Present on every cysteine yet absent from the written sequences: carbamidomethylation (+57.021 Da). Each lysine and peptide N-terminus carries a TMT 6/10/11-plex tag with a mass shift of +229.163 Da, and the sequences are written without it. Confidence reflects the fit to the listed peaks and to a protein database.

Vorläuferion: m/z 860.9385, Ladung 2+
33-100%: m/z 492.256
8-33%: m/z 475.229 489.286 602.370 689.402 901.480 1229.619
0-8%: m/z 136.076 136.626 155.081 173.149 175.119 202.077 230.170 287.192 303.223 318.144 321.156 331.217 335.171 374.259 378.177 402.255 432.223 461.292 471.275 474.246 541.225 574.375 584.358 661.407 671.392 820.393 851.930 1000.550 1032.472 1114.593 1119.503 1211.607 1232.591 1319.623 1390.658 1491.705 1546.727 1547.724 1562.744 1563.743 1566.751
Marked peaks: 175.119 (y1) | 492.256 (y4) | 820.393 (y7) | 1032.472 (y9) | 1119.503 (y10) | 1232.591 (y11) | 1319.623 (y12) | 1390.658 (y13) | 331.217 (b1) | 402.255 (b2) | 489.286 (b3) | 602.370 (b4) | 689.402 (b5) | 901.480 (b7) | 1000.550 (b8) | 1114.593 (b9) | 1229.619 (b10) | 321.156 (y2-NH3) | 378.177 (y3-NH3) | 474.246 (y4-H2O) | 475.229 (y4-NH3) | 471.275 (b3-H2O) | 584.358 (b4-H2O) | 671.392 (b5-H2O) | 1211.607 (b10-H2O) | 303.223 (a1) | 374.259 (a2) | 461.292 (a3) | 574.375 (a4) | 661.407 (a5) | 851.930 (prec-H2O²⁺) | 155.081 (int(PG)) | 318.144 (int(PGY)) | 541.225 (int(PDVND)) | 136.076 (immonium Y) | 230.170 (cleaved tag)
Best match: TASLSPDVNDPGYR
Conf.: 0.99
Lower-ranked matches: none
Modified residues: only the fixed ones; Monoisotopic mass: 1719.8631 Da; Precursor error: -0.4 ppm; Backbone bonds with an ion: 10 of 13; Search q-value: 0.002; Order not shown by the fragments: P6-D7, P11-Y13

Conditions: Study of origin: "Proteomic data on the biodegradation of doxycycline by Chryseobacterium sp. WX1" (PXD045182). This sample is of Chryseobacterium sp. P567 origin. Experimental condition: strain: WX1; material: cells; time: 24 h; medium: doxycycline degradation medium. Proteolytic enzyme: trypsin. MS2 spectra: HCD, acquired on Orbitrap Exploris 480.